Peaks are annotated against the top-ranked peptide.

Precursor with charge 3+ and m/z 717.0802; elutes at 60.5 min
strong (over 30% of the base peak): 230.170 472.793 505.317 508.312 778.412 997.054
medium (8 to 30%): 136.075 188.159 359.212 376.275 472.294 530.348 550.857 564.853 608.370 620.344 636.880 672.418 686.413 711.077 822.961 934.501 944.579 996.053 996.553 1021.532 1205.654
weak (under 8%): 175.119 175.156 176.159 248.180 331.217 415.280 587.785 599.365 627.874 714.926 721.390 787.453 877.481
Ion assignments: 376.275 -> y1 | 505.317 -> y2 | 620.344 -> y3 | 721.390 -> y4 | 778.412 -> y5 | 877.481 -> y6 | 934.501 -> y7 | 1021.532 -> y8 | 1205.654 -> y10 | 359.212 -> b1 | 472.294 -> b2 | 415.280 -> b3++ | 944.579 -> b4 | 472.793 -> b4++ | 508.312 -> b5++ | 564.853 -> b6++ | 608.370 -> b7++ | 636.880 -> b8++ | 686.413 -> b9++ | 714.926 -> b10++ | 822.961 -> b12++ | 599.365 -> b7-H2O++ | 627.874 -> b8-H2O++ | 331.217 -> a1 | 711.077 -> precursor-H2O+++ | 230.170 -> tag ion
Candidate: (tmt)-EIK(tmt)DAISGVGTDEK(tmt)
Confidence in the match: 99%
Mods: a TMT 6/10/11-plex tag on the N-terminus, a TMT 6/10/11-plex tag on K3 and a TMT 6/10/11-plex tag on K14 | Precursor mass error: -2.7 ppm | Intensity explained: 77% | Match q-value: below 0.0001 | Neutral mass: 2148.219 Da | Stretches of unproven order: none

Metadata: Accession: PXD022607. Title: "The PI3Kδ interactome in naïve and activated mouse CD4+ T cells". Source species: Mus musculus. Conditions of this sample: material: CD4+ T cell blasts; extract: streptavidin affinity purification; mixed: p110δ-AviTag vs control pull-down, unstimulated vs TCR-stimulated. Digestion protease: trypsin. The mass spectrometer used was Q Exactive Plus, with HCD as the fragmentation method.